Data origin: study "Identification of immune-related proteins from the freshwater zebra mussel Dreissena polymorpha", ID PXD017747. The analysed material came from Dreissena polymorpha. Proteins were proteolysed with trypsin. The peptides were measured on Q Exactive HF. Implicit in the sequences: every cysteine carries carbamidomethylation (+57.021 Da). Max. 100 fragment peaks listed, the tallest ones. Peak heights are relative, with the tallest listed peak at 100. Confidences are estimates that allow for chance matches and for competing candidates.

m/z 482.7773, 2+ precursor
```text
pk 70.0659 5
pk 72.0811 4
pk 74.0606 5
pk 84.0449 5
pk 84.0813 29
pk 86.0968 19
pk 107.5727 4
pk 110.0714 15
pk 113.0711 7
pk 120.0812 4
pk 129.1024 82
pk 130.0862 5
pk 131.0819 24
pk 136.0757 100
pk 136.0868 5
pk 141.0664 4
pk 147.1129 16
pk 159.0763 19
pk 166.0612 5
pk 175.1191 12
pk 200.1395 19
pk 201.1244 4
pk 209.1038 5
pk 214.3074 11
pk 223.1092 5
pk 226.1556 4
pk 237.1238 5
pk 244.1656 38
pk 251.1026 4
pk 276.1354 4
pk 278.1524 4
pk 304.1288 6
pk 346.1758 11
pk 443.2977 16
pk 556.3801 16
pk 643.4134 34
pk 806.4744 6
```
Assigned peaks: 147.1129 y1 | 244.1656 y2 | 443.2977 y4 | 556.3801 y5 | 643.4134 y6 | 806.4744 y7 | 159.0763 b2 | 129.1024 y1-18 | 130.0862 y1-17 | 226.1556 y2-18 | 141.0664 b2-18 | 304.1288 b3-18 | 131.0819 a2 | 200.1395 internal AK | 201.1244 internal SL | 223.1092 internal YS-28 | 251.1026 internal YS | 70.0659 immonium P | 74.0606 immonium T | 84.0813 immonium K-17 | 86.0968 immonium L/I | 136.0757 immonium Y
Best candidate: GTYSLAKPK
P(correct): 99%
Modifications: none | Molecular formula: C44H73N11O13 | Intensity explained: 82% | Backbone bonds with an ion: 6 of 8 | Protein: MACPF domain-containing protein (DPMN_076564, A0A9D3YNB1) | Observed mass: 963.540 Da | Stretches of unproven order: G1-T2, A6-K7